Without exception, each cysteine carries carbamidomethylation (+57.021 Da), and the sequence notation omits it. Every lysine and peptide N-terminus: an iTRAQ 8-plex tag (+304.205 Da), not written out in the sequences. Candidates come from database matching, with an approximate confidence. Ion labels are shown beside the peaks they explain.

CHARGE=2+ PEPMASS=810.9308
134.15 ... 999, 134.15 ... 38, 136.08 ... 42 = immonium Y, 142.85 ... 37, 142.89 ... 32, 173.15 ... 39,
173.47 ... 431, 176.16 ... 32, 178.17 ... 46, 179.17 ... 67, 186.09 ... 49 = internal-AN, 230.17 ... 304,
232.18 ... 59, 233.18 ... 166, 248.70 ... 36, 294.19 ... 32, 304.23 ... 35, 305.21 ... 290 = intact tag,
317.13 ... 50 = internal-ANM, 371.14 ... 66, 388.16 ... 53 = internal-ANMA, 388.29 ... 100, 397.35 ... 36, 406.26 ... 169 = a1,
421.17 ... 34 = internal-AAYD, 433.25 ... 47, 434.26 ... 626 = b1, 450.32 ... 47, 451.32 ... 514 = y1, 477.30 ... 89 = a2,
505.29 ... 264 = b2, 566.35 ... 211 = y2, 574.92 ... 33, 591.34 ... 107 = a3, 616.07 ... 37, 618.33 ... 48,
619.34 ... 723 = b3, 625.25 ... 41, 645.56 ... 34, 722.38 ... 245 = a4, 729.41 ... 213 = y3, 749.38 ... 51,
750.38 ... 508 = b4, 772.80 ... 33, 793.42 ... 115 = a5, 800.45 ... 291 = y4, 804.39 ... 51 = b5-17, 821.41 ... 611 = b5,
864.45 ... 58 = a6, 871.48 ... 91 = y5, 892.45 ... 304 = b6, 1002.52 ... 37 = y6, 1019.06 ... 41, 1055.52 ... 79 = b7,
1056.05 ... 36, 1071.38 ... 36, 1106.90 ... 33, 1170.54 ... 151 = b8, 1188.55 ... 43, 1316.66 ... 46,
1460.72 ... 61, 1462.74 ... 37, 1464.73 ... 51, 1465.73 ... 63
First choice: EANMAAYDK, very strong, 99%
Theoretical neutral mass: 1619.8439 Da
Intensity explained: 64%
Bonds covered: 8 of 8
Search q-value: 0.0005
Protein: Dihydrolipoyl dehydrogenase, mitochondrial (LPD1, P09624)
Location: 487-495

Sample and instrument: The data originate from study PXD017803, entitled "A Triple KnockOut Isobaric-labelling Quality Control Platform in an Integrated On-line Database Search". The sample was prepared from Saccharomyces cerevisiae. The study presents a quality control platform for isobaric-tag (TMTpro) quantification built on a Triple Knock-Out yeast digest standard, in which knockout channels reveal ratio compression from ion interference. Labelled standard digests are acquired with different acquisition methods to compare interference and instrument performance. The digestion used trypsin. Ion dissociation was performed by HCD.